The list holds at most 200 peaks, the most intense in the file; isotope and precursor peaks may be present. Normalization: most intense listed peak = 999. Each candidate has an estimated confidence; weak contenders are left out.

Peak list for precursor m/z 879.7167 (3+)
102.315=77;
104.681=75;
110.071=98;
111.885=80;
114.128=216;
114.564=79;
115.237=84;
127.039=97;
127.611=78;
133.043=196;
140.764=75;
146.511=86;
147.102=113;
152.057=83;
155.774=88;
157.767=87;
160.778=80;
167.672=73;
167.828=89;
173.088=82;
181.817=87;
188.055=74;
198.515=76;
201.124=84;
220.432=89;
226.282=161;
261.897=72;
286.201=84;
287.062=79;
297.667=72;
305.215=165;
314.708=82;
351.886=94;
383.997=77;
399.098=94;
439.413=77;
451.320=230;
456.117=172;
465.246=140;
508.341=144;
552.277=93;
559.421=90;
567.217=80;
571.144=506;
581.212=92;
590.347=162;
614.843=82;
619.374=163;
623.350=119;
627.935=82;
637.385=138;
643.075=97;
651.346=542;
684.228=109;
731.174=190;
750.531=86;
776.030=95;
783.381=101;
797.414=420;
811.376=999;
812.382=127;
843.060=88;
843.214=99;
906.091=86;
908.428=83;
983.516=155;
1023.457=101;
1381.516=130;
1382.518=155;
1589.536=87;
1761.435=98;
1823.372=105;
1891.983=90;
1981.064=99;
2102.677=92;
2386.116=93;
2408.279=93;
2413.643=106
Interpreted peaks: 451.320 y1 +K[TMTpro], 508.341 y2 +G, 637.385 y3 +E, 797.414 y4 +C[Carbamidomethyl], 983.516 y6 +SV, 465.246 b1 +[TMTpro]-C[Carbamidomethyl], 552.277 b2 +S, 651.346 b3 +V, 811.376 b4 +C[Carbamidomethyl], 908.428 b5 +P, 1023.457 b6 +D, 1381.516 b8 +Y[Phospho]D, 619.374 y3-H2O, 623.350 a3, 783.381 a4, 456.117 internal PDY[Phospho], 571.144 internal PDY[Phospho]D, 684.228 internal PDY[Phospho]DL, 133.043 imm(C(cam)), 305.215 intact tag, 812.382 b4 M+1, 1382.518 b8 M+1
Peptide matches:
1) [TMTpro]-C[Carbamidomethyl]SVC[Carbamidomethyl]PDY[Phospho]DLC[Carbamidomethyl]SVC[Carbamidomethyl]EGK[TMTpro] (confident, 99%)
Precursor mass error: +0.2 ppm
Explained intensity: 49%
Cleavages seen: 12 of 15
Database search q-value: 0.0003
Protein match: Sequestosome-1 (SQSTM1, Q13501)
Location: 142-157
Species: Homo sapiens
Observed mass: 2636.128 Da
Order not fixed by the main ion series: Y7-D8, L9-C10, S11-V12

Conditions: Sample origin: Homo sapiens. Experimental condition: material: cultured cancer cells; medium: RPMI-1640 with 10% FBS; extract: phosphotyrosine peptide immunoprecipitation then Fe-NTA enrichment. The protease used was trypsin. Acquisition details: instrument Orbitrap Exploris 480, fragmentation HCD.